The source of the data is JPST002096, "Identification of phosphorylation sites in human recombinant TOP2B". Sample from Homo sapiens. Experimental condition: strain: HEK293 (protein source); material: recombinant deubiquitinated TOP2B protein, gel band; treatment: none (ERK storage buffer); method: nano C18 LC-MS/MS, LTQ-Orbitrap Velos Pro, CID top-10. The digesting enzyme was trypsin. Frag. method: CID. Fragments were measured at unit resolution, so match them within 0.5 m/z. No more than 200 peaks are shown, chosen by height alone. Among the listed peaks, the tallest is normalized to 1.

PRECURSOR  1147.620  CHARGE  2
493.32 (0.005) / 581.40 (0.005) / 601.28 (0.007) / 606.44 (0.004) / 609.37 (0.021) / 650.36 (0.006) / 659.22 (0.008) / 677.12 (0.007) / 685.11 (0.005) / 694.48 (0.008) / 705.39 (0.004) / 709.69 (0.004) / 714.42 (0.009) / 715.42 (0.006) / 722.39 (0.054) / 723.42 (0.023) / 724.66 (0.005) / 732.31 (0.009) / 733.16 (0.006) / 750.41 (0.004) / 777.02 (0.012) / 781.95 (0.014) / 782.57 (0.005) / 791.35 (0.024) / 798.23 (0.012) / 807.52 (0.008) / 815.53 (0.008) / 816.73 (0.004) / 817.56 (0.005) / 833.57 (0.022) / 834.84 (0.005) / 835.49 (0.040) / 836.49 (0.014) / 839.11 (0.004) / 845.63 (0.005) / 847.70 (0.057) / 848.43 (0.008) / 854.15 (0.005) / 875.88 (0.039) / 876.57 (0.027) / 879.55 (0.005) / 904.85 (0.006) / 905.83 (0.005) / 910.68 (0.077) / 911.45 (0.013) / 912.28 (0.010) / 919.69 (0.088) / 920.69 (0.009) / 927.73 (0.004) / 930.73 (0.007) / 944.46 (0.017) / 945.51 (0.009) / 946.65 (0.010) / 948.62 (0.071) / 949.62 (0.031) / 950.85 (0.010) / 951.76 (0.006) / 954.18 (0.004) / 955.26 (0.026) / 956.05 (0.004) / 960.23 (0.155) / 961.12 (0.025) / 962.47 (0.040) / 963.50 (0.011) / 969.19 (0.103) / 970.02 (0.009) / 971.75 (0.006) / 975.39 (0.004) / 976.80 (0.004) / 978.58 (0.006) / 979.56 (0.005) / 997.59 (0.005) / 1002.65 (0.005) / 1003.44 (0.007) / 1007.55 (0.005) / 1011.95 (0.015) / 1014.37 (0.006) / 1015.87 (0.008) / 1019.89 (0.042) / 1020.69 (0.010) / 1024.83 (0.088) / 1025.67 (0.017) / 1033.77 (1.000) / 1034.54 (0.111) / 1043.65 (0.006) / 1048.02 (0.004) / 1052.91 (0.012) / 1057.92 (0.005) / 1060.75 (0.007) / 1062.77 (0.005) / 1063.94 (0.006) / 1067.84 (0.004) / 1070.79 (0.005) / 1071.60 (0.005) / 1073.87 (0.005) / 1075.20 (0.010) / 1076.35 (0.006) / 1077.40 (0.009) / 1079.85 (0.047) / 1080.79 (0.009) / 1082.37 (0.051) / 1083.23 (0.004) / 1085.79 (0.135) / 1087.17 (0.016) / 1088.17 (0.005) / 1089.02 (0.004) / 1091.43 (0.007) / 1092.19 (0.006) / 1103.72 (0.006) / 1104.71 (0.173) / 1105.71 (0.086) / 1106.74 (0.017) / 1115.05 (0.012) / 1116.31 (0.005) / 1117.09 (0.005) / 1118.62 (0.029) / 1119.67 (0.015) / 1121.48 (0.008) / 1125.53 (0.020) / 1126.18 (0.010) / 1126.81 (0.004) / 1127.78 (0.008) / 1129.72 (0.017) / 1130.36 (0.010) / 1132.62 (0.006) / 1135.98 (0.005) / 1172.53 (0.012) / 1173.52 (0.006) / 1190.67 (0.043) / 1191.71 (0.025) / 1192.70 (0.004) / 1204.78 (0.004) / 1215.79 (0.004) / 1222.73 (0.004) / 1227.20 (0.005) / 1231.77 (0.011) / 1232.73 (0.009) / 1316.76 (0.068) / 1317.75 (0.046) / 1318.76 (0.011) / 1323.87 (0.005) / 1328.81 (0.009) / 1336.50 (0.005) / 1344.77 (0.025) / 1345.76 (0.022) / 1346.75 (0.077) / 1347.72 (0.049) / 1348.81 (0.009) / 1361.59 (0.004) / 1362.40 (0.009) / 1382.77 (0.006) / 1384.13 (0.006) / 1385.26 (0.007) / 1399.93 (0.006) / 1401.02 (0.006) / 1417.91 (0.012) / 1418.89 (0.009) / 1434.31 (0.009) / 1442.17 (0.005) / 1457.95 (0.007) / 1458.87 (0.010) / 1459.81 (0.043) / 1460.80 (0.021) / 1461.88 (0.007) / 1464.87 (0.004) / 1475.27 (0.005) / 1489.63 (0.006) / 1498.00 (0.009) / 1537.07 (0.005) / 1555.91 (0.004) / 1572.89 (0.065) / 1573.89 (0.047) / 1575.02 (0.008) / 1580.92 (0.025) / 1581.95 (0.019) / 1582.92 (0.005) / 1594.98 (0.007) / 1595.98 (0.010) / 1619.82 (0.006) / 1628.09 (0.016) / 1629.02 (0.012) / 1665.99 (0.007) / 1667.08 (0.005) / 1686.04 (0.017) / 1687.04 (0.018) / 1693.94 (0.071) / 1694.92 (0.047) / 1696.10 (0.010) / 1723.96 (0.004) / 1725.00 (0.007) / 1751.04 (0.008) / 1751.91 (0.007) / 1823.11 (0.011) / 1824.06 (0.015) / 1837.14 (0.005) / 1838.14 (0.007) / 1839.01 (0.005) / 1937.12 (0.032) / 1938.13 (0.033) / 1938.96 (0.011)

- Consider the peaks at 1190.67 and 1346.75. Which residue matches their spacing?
  The gap is 156.08, which matches arginine (R), residue mass 156.10.

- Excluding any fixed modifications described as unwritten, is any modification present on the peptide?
  None to report.

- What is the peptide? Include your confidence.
  TQLEHILLRPDTYIGSVEPL, 0.99

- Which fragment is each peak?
  609.37 b5, 722.39 b6, 723.42 b6 iso1, 835.49 b7, 836.49 b7 iso1, 919.69 b16 2+, 948.62 b8, 949.62 b8 iso1, 960.23 b17-H2O 2+, 969.19 b17 2+, 1033.77 b18 2+, 1104.71 b9, 1105.71 b9 iso1, 1190.67 y11, 1191.71 y11 iso1, 1316.76 b11, 1317.75 b11 iso1, 1346.75 y12, 1347.72 y12 iso1, 1459.81 y13, 1460.80 y13 iso1, 1572.89 y14, 1573.89 y14 iso1, 1580.92 b13, 1581.95 b13 iso1, 1693.94 b14, 1694.92 b14 iso1, 1937.12 b17, 1938.13 b17 iso1

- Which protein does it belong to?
  DNA topoisomerase 2-beta (TOP2B, Q02880), residues 59 to 78.

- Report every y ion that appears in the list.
  y11, y12, y13 and y14.